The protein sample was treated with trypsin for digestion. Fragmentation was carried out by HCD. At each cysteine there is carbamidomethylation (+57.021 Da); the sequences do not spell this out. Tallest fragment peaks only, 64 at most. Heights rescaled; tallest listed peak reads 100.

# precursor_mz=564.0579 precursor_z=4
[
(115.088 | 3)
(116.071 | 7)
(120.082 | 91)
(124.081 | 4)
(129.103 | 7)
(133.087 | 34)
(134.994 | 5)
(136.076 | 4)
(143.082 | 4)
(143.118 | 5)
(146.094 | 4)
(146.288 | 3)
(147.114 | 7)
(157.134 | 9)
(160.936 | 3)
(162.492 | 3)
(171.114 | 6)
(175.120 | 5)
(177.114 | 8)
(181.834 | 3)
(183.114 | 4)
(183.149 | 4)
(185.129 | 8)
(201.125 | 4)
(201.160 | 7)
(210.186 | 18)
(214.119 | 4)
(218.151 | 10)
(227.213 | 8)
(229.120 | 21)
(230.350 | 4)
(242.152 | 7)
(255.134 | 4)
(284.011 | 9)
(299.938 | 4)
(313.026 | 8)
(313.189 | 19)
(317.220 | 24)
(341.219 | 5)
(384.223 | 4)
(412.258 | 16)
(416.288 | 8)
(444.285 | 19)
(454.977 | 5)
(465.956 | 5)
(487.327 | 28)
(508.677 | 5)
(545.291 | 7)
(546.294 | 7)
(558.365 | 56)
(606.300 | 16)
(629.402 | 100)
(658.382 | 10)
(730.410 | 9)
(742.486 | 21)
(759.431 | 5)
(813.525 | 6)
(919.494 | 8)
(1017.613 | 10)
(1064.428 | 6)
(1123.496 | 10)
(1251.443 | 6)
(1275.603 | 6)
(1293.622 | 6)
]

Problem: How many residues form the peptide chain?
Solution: Peptide length = 24 residues.

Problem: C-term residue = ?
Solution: K (lysine).

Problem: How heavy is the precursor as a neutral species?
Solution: The neutral mass is 2252.202 Da, from (m/z − 1.00728) × 4.

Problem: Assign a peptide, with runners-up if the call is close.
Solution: LDAGTFGTM(ox)GVGLGFAIAAAVVAK, 99%

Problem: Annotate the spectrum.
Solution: 115.088 = int AA-CO; 120.082 = immonium F; 129.103 = y1-H2O; 143.082 = int AA; 143.118 = int GL-CO; 147.114 = y1; 157.134 = int AI-CO; 171.114 = int GL; 185.129 = int AI; 201.125 = a2; 214.119 = int GVG; 218.151 = y2; 229.120 = b2; 242.152 = int AAV; 313.189 = int AAAV; 317.220 = y3; 341.219 = int AAVV; 416.288 = y4; 487.327 = y5; 558.365 = y6; 629.402 = y7; 742.486 = y8; 813.525 = y9; 1017.613 = y11; 1275.603 = b14-H2O; 1293.622 = b14

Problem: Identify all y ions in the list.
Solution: y1, y2, y3, y4, y5, y6, y7, y8, y9 and y11.

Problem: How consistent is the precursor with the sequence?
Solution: Using the theoretical m/z of 564.0541, one obtains an error of +6.6 ppm.